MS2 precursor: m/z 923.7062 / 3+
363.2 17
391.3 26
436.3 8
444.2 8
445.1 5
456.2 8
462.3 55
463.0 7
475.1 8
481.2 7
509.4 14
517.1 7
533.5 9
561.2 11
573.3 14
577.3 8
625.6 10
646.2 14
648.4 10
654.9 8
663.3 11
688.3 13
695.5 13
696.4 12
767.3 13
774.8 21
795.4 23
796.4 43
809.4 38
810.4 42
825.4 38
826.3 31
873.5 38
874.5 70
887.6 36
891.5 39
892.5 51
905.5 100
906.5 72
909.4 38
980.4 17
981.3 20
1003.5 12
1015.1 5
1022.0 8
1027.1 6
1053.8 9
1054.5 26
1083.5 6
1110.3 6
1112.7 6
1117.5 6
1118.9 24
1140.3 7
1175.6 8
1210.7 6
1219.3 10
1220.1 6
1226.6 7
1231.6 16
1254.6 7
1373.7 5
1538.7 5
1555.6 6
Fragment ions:
* 436.3 = y3
* 573.3 = y4
* 688.3 = y5
* 1003.5 = y8
* 1117.5 = y9
* 1231.6 = y10
* 774.8 = y13++
* 825.4 = y14++
* 980.4 = y17++
* 1053.8 = y18++
* 1118.9 = y19++
* 1175.6 = y20++
* 1219.3 = y21++
* 1254.6 = y22++
* 663.3 = b7
* 810.4 = b8
* 909.4 = b9
* 654.9 = b13++
* 1538.7 = b15
* 873.5 = y15-H2O++
* 891.5 = b9-H2O
* 892.5 = b9-NH3
* 646.2 = b7-NH3 or b13-H2O++
Top hit: SSSASNEFVPNTSDN(+0.98)NNNSNN(+0.98)HNM(+15.99)R
How sure: speculative, 30%
Could also be: SSSASNEFVPNTSDNNN(+0.98)NSNN(+0.98)HNM(+15.99)R - speculative, 10%; SSSASNEFVPNTSDNNNNSN(+0.98)N(+0.98)HNM(+15.99)R - speculative, 5%; SSSASNEFVPNTSDNN(+0.98)NNSNN(+0.98)HNM(+15.99)R - speculative, 5%; something unlisted - tentative, 50%
The fragments leave the site open.

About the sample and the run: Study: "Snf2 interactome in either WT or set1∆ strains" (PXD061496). Organism of origin: Saccharomyces cerevisiae. Digested with trypsin. Instrument of acquisition: Orbitrap Fusion. MS2 resolution: low (0.5 m/z tolerance).